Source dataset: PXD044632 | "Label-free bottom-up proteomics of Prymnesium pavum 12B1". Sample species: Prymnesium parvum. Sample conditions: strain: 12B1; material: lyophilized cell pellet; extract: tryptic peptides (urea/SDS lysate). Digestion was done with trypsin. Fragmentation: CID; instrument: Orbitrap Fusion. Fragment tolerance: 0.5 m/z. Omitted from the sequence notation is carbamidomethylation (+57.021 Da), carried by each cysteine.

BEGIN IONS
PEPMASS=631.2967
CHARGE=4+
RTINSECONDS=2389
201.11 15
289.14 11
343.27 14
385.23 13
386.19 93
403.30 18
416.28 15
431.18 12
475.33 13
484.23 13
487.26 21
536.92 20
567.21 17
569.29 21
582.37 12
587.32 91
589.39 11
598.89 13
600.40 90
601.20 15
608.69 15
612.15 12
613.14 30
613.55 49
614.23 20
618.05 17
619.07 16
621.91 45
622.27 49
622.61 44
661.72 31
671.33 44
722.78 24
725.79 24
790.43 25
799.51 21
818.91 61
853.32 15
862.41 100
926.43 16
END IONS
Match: SKAEALAQSGEQEDDRCATSVAAK (confidence 99%)
Molecular formula: C100H168N32O42S
Monoisotopic mass: 2521.1715 Da
Explained intensity: 47%
Bonds covered: 11 of 23
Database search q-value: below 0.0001
Protein match: proline--tRNA ligase (AB1Y20_000648, A0AB34K5F4)
Protein positions: 675-698
Taxon: Prymnesium parvum
Order taken from the database: S1-E4, G10-E11, E13-D14, D15-T19, S20-V21, A22-K24
Explained peaks: y2-NH3 at 201.11; y3 at 289.14; b4 at 416.28; y5 at 475.33; b5 at 487.26; b11++ at 536.92; b6-H2O at 582.37; b6 at 600.40; y17+++ at 618.05; y12++ at 661.72; b7 at 671.33; b14++ at 722.78; y13++ at 725.79; y14++ or y8-NH3 at 790.43; b8 at 799.51; y15++ at 818.91; y16++ at 862.41; y17++ or b10-NH3 at 926.43